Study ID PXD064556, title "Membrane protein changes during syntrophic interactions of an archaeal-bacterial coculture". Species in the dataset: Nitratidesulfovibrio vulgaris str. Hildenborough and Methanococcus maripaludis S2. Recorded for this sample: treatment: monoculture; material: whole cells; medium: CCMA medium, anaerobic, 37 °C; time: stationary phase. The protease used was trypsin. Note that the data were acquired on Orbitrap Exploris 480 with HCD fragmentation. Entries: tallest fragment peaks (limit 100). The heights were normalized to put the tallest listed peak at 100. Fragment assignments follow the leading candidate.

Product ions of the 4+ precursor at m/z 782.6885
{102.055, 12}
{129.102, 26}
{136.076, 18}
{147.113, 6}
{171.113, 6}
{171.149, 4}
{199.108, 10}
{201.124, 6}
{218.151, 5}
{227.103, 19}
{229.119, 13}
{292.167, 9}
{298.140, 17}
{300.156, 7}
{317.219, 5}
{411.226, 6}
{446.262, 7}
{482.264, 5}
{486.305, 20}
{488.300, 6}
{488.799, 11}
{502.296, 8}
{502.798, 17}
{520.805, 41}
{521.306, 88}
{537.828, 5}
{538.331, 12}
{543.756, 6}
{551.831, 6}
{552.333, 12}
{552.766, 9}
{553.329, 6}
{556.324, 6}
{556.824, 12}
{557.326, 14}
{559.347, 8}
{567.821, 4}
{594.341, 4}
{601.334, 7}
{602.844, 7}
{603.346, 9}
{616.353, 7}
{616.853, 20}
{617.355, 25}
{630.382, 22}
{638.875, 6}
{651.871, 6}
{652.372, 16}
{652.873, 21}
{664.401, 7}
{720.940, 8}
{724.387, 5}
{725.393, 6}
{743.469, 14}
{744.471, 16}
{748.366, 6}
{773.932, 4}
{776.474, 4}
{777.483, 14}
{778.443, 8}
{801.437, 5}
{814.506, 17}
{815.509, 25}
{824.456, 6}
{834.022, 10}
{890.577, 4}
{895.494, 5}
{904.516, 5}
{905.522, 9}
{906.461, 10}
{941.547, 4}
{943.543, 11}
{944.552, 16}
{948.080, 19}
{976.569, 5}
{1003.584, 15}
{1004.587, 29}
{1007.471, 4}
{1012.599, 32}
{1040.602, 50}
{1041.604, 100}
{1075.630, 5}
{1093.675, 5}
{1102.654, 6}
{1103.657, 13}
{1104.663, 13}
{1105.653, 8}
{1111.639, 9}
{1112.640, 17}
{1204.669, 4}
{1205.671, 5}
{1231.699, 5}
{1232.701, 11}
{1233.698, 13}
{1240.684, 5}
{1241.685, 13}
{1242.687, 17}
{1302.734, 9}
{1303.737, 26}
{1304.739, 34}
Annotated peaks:
* 486.31 = y_4
* 601.33 = y_5 +D
* 748.37 = y_6 +M[+15.9949]
* 552.77 = y_10 2+
* 171.11 = b_2 +VA
* 1093.68 = b_10
* 664.40 = b_12 2+ +PH
* 720.94 = b_13 2+ +L
* 777.48 = b_14 2+ +I
* 834.02 = b_15 2+ +L
* 948.08 = b_17 2+ +LD
* 1012.60 = b_18 2+ +E
* 1111.64 = b_20 2+ +PT
* 292.17 = y_5-H2O 2+
* 538.33 = b_10-H2O 2+
* 1003.58 = b_18-H2O 2+
* 1102.65 = b_20-H2O 2+
* 102.06 = imm E
Plausible peptides: {"VALAQVLIREPHLILLDEPTGTM[+15.9949]DPITR": "very strong, 99%"}
Intensity explained: 16%
Bond coverage: 12 of 27
Source protein: Methyl coenzyme M reductase, component A2 (atwA, Q6LZK7)
Residues: 437-464
Observed mass: 3126.725 Da
Order not fixed by the main ion series: V1-A2, L3-E10, P11-H12, L16-D17, P19-T20, G21-T22, P25-R28
Apparently also in the isolation window: YKLKIEEVVEAPEAIALEVAK (3+), giving y_1 147.11, y_2 218.15, y_3 317.22, y_4 446.26, y_5 559.35, y_6 630.38, y_7 743.47, y_8 814.51, b_7 904.52, y_9 943.54, y_10 1040.60, b_10 1231.70, y_12 1240.68, b_11 1302.73